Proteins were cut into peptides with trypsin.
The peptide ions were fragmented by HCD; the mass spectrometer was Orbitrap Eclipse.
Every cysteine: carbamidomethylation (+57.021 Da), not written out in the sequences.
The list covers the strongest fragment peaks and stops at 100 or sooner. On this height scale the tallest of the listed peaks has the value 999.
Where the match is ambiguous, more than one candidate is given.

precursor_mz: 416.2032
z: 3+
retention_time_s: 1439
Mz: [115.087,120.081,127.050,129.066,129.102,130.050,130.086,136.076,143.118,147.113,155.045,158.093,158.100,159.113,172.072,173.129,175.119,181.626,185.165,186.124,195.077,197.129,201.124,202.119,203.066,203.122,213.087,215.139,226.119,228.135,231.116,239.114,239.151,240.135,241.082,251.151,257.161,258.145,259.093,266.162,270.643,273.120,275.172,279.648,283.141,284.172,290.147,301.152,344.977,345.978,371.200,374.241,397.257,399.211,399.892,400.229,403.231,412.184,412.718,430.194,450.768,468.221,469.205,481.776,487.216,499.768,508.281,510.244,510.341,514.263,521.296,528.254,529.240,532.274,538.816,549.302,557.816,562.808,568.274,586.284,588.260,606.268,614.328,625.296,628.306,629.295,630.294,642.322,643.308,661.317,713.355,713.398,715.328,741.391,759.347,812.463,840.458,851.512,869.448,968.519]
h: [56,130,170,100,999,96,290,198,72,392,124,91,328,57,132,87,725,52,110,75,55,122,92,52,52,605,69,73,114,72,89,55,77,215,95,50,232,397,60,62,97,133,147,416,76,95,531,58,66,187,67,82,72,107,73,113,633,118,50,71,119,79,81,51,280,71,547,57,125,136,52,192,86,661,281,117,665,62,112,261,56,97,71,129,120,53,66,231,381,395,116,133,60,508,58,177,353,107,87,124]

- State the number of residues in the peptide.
  It contains 11 residues.

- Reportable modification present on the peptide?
  No, none.

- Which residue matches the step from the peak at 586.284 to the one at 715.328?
  The residue mass of glutamate (E) is 129.043, which matches the gap of 129.044.

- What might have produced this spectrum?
  DGKEGVEEIDR (almost certain)

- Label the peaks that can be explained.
  b2-18: 155.045
y1-17: 158.093
y1: 175.119
y3^2: 202.119
y2-17: 273.120
b3-18: 283.141
y2: 290.147
b3: 301.152
y3: 403.231
b4-18: 412.184
b4: 430.194
b5-18: 469.205
b5: 487.216
y4-18: 514.263
y4: 532.274
b6-18: 568.274
b6: 586.284
y5-18: 643.308
y5: 661.317
b7: 715.328

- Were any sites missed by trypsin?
  1 in total, after K3.

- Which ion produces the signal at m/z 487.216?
  mz=487.216; ion=b5; description=the first 5 residues (DGKEG), charge 1+

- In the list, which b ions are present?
  b3, b4, b5, b6 and b7.

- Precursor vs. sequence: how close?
  The error is +3.3 ppm relative to the theoretical m/z of 416.2018.